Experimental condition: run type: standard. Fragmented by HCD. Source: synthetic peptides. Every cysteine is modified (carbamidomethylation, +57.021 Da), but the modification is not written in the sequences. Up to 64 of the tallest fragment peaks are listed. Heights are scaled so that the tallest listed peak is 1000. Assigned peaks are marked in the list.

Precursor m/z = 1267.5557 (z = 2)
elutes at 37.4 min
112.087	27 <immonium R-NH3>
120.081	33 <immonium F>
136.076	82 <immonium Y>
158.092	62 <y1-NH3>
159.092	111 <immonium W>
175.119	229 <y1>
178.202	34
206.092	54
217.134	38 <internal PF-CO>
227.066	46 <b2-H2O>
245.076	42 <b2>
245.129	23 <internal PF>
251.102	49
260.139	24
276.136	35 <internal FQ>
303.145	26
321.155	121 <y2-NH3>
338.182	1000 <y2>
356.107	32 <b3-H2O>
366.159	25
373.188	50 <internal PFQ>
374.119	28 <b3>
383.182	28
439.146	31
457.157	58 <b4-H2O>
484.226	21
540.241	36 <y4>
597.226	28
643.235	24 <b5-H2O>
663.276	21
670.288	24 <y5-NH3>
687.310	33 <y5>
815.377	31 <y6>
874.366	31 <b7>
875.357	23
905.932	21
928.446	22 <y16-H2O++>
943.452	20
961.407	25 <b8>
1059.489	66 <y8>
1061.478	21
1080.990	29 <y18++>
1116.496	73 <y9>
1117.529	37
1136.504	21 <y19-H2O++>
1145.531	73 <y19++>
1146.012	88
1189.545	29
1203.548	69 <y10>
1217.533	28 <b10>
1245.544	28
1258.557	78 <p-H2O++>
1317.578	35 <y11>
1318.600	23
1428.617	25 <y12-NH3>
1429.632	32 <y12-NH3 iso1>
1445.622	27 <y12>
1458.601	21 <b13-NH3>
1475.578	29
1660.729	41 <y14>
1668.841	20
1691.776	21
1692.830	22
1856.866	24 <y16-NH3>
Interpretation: EDETWGRSQQNSGPFQFSDYR
Conf.: 99%
Elemental formula: C109H152N32O39 | Precursor mass error: +2.9 ppm | Bonds covered: 14 of 20 | Precursor neutral mass: 2533.097 Da